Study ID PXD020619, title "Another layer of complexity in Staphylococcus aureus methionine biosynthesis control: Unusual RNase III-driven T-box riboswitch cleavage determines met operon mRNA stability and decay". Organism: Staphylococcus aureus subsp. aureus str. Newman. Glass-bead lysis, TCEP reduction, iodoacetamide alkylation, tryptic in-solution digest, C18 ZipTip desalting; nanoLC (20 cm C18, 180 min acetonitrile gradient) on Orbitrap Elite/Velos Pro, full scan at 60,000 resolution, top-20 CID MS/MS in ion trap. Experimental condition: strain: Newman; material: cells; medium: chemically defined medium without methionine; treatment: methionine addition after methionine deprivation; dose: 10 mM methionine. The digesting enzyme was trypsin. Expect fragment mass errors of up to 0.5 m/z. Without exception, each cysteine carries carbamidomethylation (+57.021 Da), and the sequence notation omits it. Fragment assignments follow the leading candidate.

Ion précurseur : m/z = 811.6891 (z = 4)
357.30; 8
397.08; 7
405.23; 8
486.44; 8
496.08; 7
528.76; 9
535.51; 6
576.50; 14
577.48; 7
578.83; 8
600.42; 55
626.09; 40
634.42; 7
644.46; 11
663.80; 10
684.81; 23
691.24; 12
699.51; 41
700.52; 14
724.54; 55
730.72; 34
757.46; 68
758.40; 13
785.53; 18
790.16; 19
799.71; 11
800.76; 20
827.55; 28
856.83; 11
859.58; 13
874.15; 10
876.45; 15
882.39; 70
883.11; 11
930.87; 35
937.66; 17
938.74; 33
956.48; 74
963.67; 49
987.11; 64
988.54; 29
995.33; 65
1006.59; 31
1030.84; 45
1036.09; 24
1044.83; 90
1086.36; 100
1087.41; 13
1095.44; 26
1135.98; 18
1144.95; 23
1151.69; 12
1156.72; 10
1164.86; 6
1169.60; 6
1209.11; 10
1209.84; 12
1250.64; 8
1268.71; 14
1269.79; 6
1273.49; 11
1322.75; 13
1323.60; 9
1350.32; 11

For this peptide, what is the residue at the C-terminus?
Lysine (K)

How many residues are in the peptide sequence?
Its length is 30 residues.

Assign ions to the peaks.
1086.36 = b21-H2O 2+, 1044.83 = b20 2+, 956.48 = y8, 882.39 = y15 2+, 995.33 = b19 2+, 600.42 = y5, 699.51 = y6, 988.54 = y17 2+, 827.55 = y7, 1095.44 = b21 2+, 1144.95 = b22 2+, 937.66 = b18 2+ or b10-H2O, 700.52 = y6 13C, 1268.71 = b13, 1322.75 = b25 2+, 1151.69 = b12-H2O, 1273.49 = b24 2+, 1156.72 = y10, 486.44 = y4, 578.83 = y10 2+, 357.30 = y3, 1169.60 = b12, 1269.79 = b13 13C

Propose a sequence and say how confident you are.
VPVATGSLTELTVVLEK[Label:13C(6)15N(2)]QDVTVEQVNEAMK[Label:13C(6)15N(2)] [very high]